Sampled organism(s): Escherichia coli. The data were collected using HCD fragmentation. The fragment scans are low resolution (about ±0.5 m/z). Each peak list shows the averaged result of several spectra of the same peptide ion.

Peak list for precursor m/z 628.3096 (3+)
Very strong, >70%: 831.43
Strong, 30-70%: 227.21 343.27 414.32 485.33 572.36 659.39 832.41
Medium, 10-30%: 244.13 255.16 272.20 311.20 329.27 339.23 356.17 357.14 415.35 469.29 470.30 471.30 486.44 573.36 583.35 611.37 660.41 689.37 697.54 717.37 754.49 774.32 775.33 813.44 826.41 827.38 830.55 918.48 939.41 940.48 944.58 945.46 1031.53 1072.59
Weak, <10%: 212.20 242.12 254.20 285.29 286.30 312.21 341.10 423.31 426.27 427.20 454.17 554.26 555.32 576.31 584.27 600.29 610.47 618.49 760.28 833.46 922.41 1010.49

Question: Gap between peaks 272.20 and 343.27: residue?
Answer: The match is alanine (A): gap 71.07, residue mass 71.04.

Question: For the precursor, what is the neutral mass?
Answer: First m/z − 1.00728, then × 3: 1881.907 Da.

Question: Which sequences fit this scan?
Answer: ADGINPEELLGDSSAAAPR
Estimated confidence: confident

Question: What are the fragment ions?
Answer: {"b3": 244.13, "y2-H2O": 254.20, "y2-NH3": 255.16, "y2": 272.20, "a4": 329.27, "b4-H2O": 339.23, "y3": 343.27, "y4": 414.32, "y4 isotope": 415.35, "b9++": 470.30, "y5": 485.33, "y5 isotope": 486.44, "b11++ or y6-NH3": 555.32, "y6": 572.36, "y6 isotope": 573.36, "y7": 659.39, "y7 isotope": 660.41, "y8": 774.32, "y8 isotope": 775.33, "b8": 826.41, "b8 isotope": 827.38, "y9": 831.43, "y9 isotope": 832.41, "b9": 939.41, "b9 isotope": 940.48, "y10": 944.58, "y10 isotope": 945.46}

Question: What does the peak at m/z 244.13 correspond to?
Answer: It is b3 at m/z 244.13: the first 3 residues (ADG), charge 1+.

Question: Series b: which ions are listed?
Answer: b3, b8 and b9.

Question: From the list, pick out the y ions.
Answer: y2, y3, y4, y5, y6, y7, y8, y9 and y10.